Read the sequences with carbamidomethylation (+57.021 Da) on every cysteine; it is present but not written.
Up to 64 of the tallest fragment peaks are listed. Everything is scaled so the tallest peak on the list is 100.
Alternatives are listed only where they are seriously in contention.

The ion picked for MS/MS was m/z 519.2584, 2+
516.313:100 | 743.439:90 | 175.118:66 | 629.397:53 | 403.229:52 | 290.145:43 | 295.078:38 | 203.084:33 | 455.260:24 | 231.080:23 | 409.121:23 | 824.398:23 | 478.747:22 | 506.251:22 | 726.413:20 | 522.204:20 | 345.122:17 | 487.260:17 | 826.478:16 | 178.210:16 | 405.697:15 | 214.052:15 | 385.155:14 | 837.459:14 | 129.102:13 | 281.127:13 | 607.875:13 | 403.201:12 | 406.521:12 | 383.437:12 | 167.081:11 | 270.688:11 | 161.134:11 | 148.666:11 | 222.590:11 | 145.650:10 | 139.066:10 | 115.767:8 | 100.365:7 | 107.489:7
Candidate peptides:
* M[+15.9949]M[+15.9949]NLLIDR	high
Modifications: oxidation on M1 and oxidation on M2 | Theoretical neutral mass: 1036.5045 Da | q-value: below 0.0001 | Protein match: Glyoxalase (Fjoh_2844, A5FG01) | Position in protein: 113-120 | Species: Flavobacterium johnsoniae | Residues whose order the peaks leave open: none
Ion assignments:
  175.118 y1
  231.080 b2-CH4SO
  290.145 y2
  295.078 b2
  345.122 b3-CH4SO
  403.229 y3
  409.121 b3
  487.260 precursor-CH4SO²⁺
  516.313 y4
  522.204 b4
  629.397 y5
  726.413 y6-NH3
  743.439 y6
  826.478 y7-CH4SO

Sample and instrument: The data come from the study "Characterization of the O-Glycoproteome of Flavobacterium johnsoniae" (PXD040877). The analysed material came from Flavobacterium johnsoniae UW101. Enzyme: trypsin. These spectra were measured on Orbitrap Fusion Lumos.